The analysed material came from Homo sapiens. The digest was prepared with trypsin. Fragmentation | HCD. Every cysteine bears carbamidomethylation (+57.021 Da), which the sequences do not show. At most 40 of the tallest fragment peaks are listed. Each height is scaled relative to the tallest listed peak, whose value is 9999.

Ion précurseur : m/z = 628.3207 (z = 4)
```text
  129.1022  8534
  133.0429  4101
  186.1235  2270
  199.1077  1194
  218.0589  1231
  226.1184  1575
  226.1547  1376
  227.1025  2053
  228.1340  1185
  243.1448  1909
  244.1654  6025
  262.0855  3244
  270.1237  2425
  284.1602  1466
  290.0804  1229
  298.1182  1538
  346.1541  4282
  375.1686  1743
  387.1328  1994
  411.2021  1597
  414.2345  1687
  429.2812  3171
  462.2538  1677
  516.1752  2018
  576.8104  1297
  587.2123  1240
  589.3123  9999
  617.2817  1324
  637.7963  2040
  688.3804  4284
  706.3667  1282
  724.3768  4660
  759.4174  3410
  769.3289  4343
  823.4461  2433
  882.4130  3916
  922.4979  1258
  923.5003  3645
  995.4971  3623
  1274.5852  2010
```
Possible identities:
#1 [Gln->pyro-Glu]-QWINKAVGDKLPECEAVCGKPK - near certain
Modifications: cyclisation to pyroglutamate on the N-terminus; Molecular formula: C110H176N30O33S2; Calculated monoisotopic mass: 2509.2458 Da; Error: +3.2 ppm; Measured neutral mass: 2509.254 Da
Fragment ions:
* 129.1022 = y1-H2O
* 133.0429 = imm C(cam)
* 186.1235 = internal GK
* 199.1077 = internal PE-CO
* 218.0589 = internal CG
* 226.1547 = y2-H2O
* 227.1025 = internal PE
* 228.1340 = internal IN
* 243.1448 = internal NK
* 244.1654 = y2
* 262.0855 = internal EC-CO
* 270.1237 = a2
* 290.0804 = internal EC
* 298.1182 = b2
* 346.1541 = internal CGK
* 387.1328 = internal PEC
* 411.2021 = b3
* 414.2345 = internal GDKL
* 429.2812 = y4
* 516.1752 = internal PECE
* 587.2123 = internal PECEA
* 589.3123 = y5
* 637.7963 = y11++
* 688.3804 = y6
* 706.3667 = b6-H2O
* 724.3768 = b6
* 759.4174 = y7
* 823.4461 = b7
* 995.4971 = b9
* 1274.5852 = y11